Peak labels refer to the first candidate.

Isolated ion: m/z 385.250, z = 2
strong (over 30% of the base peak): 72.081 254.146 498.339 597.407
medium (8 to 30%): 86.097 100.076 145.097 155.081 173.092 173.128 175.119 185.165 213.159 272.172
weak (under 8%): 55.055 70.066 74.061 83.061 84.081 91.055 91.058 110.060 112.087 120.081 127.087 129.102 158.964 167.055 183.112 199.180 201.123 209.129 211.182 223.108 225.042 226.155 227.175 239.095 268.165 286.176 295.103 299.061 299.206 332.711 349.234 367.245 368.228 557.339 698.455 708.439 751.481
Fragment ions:
y(1) +R: 175.119
y(2) +P: 272.172
y(4) +IL: 498.339
y(5) +V: 597.407
y(5)++: 299.206
y(6) +T: 698.455
b(2) +AT: 173.092
y(3)-H2O: 367.245
y(3)-NH3: 368.228
b(2)-H2O: 155.081
a(2): 145.097
int(TV-CO): 173.128
int(TV-H2O): 183.112
int(VI-CO): 185.165
int(IL-CO): 199.180
int(TV): 201.123
int(VI): 213.159
int(IL): 227.175
imm(P): 70.066
imm(V): 72.081
imm(T): 74.061
imm(L/I): 86.097
imm(R-NH3): 112.087
Hits: {"ATVILPR": 0.99}
Chemical formula: C35H64N10O9 | Calculated monoisotopic mass: 768.4858 Da | Intensity explained: 79% | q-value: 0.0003 | From protein: A-type ATP synthase subunit I (atpI, A0A060HN12) | Position in protein: 14-20 | Taxon: Nitrososphaera viennensis | Observed mass: 768.485 Da

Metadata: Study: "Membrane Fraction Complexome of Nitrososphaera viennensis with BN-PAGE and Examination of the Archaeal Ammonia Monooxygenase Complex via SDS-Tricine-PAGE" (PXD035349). organism=Nitrososphaera viennensis EN76. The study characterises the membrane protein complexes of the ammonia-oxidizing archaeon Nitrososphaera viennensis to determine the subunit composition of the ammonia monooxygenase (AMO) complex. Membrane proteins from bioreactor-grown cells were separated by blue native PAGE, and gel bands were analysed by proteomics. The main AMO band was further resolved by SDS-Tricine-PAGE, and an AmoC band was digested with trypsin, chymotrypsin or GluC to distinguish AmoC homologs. Sample conditions: strain: EN76; material: membrane fraction; medium: freshwater medium with ammonium chloride and pyruvate; setting: continuous bioreactor culture; extract: n-dodecyl-beta-D-maltoside solubilised membrane proteins, gel bands. The digest was prepared with trypsin. MS instrument: Q Exactive HF. Fragments with a clear isotope pattern were recalculated as singly charged ions.